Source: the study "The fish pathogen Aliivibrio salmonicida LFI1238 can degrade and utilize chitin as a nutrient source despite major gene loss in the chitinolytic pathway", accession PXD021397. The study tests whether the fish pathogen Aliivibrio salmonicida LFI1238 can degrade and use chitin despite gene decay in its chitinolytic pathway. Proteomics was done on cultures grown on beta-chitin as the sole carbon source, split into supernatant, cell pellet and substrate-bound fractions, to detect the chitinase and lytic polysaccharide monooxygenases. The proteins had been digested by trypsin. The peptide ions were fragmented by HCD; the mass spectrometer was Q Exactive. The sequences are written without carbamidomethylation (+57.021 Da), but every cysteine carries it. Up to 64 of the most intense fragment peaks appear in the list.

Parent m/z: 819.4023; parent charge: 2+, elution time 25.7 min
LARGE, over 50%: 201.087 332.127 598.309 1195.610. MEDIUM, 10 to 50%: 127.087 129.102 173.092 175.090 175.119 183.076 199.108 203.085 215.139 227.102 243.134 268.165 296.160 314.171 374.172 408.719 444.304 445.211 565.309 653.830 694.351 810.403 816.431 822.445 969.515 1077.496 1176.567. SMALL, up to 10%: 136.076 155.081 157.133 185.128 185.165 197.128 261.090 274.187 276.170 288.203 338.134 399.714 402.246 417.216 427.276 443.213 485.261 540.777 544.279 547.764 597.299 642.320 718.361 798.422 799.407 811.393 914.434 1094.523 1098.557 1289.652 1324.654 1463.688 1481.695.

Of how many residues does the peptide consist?
Residues: 13.

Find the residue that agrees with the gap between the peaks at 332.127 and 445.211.
The two peaks differ by 113.084; this matches leucine or isoleucine (L/I), residue mass 113.084.

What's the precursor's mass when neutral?
First m/z − 1.00728, then × 2: 1636.790 Da.

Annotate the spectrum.
m/z 175.119: y1
m/z 444.304: y3
m/z 816.431: y6
m/z 408.719: y6^2
m/z 1094.523: y8
m/z 547.764: y8^2
m/z 597.299: y9^2
m/z 718.361: y11^2
m/z 203.085: b2
m/z 332.127: b3
m/z 445.211: b4
m/z 544.279: b5
m/z 1463.688: b12
m/z 427.276: y3-NH3
m/z 798.422: y6-H2O
m/z 799.407: y6-NH3
m/z 399.714: y6-H2O^2
m/z 914.434: y7-NH3
m/z 1077.496: y8-NH3
m/z 1176.567: y9-NH3
m/z 1289.652: y10-NH3
m/z 175.090: a2
m/z 417.216: a4
m/z 374.172: internal MEI
m/z 136.076: Y immonium

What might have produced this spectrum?
AMEIVYDEQDLRR (confidence 98%)

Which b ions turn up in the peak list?
b2, b3, b4, b5 and b12.

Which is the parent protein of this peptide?
Carbamoyl phosphate synthase large chain (carB, B6END0), residues 723 to 735.

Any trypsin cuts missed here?
Number missed: 1, directly after R12.